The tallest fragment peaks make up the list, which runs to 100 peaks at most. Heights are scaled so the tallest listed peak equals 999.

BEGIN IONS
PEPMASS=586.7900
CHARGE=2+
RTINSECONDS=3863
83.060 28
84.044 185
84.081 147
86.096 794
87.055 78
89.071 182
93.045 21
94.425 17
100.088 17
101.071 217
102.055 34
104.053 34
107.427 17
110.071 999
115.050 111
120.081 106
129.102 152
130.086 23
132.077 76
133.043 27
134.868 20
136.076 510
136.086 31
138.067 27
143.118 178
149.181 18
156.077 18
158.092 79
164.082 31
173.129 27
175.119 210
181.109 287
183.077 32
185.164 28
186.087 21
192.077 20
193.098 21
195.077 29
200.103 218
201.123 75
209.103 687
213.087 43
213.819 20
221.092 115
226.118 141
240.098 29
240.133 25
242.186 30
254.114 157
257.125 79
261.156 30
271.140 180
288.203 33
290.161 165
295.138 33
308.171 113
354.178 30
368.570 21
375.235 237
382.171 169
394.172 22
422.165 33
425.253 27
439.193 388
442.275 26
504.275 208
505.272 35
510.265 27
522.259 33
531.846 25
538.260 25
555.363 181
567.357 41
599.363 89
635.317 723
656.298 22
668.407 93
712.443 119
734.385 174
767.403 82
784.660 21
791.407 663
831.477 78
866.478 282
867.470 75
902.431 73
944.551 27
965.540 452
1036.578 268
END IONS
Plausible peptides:
1. [Gln->pyro-Glu]-QAAQGVMESLR, probability 99%
Mods: cyclisation to pyroglutamate on the N-terminus; Calculated monoisotopic mass: 1171.5656 Da; Matched intensity: 42%; Bonds covered: 9 of 10; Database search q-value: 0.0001
Peaks accounted for: 84.044 a1; 86.096 imm L/I; 101.071 imm Q; 102.055 imm E; 104.053 imm M; 158.092 y1-NH3; 175.119 y1; 183.077 b2; 226.118 a3; 254.114 b3; 257.125 int. AQG; 271.140 int. AAQ; 288.203 y2; 354.178 a4; 375.235 y3; 382.171 b4; 422.165 b5-NH3; 439.193 b5; 504.275 y4; 510.265 a6; 538.260 b6; 635.317 y5; 734.385 y6; 791.407 y7; 902.431 y8-NH3

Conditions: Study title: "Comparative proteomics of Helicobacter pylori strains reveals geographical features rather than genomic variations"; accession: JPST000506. The sample: organism: Helicobacter pylori. Proteolytic enzyme: trypsin.